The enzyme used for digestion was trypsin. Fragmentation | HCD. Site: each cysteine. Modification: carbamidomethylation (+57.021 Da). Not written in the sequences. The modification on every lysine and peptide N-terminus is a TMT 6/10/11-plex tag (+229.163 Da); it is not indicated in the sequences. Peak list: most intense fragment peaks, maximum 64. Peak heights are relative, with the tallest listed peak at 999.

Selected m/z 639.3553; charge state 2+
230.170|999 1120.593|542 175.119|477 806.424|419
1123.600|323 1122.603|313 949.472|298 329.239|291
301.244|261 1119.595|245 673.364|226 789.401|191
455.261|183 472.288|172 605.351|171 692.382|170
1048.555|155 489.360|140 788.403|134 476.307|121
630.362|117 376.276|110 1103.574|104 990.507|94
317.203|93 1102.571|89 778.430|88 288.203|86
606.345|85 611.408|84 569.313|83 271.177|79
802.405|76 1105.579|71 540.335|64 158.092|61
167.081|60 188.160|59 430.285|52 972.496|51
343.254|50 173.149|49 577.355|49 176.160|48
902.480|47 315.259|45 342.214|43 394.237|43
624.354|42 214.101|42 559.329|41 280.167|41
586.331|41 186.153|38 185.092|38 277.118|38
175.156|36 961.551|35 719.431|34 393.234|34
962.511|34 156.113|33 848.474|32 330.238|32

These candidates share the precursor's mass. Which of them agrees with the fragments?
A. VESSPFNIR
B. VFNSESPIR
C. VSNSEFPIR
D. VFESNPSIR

The answer is D, VFESNPSIR.

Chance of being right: 0.99
Fragment annotation: 175.119 is y1, 288.203 is y2, 472.288 is y4, 586.331 is y5, 673.364 is y6, 802.405 is y7, 949.472 is y8, 329.239 is b1, 476.307 is b2, 605.351 is b3, 692.382 is b4, 806.424 is b5, 990.507 is b7, 158.092 is y1-NH3, 271.177 is y2-NH3, 455.261 is y4-NH3, 789.401 is b5-NH3, 972.496 is b7-H2O, 301.244 is a1, 577.355 is a3, 778.430 is a5, 962.511 is a7, 167.081 is internal PS-H2O, 185.092 is internal PS, 277.118 is internal FE, 230.170 is intact tag